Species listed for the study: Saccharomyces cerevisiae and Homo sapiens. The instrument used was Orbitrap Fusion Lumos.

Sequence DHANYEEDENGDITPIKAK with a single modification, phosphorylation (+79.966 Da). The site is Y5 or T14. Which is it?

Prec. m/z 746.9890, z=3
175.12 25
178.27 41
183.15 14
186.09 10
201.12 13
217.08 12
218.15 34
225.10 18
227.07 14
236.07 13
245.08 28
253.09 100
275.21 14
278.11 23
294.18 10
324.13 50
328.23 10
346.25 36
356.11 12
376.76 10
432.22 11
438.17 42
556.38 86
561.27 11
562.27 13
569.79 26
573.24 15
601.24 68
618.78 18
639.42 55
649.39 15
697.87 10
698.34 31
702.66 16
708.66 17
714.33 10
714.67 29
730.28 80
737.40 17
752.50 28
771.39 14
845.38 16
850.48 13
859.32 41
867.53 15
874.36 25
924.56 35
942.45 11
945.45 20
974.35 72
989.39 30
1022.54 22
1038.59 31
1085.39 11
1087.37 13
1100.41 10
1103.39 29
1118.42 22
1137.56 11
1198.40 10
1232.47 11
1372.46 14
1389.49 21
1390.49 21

T14 is the site: DHANYEEDENGDIT(+79.97)PIKAK. Localization to T14 is in line with b5 at 601.24, b6 at 730.28 and b8 at 974.35; localization to Y5 is not.

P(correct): 99%
Ions assigned:
253.09,b2
556.38,y5
730.28,b6
974.35,b8
601.24,b5
639.42,y6-H3PO4
324.13,b3
438.17,b4
859.32,b7
346.25,y3
924.56,y9-H3PO4
218.15,y2
1038.59,y10-H3PO4
1103.39,b9
245.08,internal ED
752.50,y7-H3PO4
278.11,internal NY
1022.54,y9
1390.49,b12 isotope
1389.49,b12
225.10,a2
737.40,y6
708.66,y18+++
573.24,a5
867.53,y8-H3PO4
1372.46,b12-NH3
227.07,internal ED-H2O
201.12,y2-NH3
850.48,y7
217.08,internal ED-CO
1085.39,b9-H2O
376.76,y7-H3PO4++
714.33,p-H3PO4+++
186.09,internal AN
328.23,y3-H2O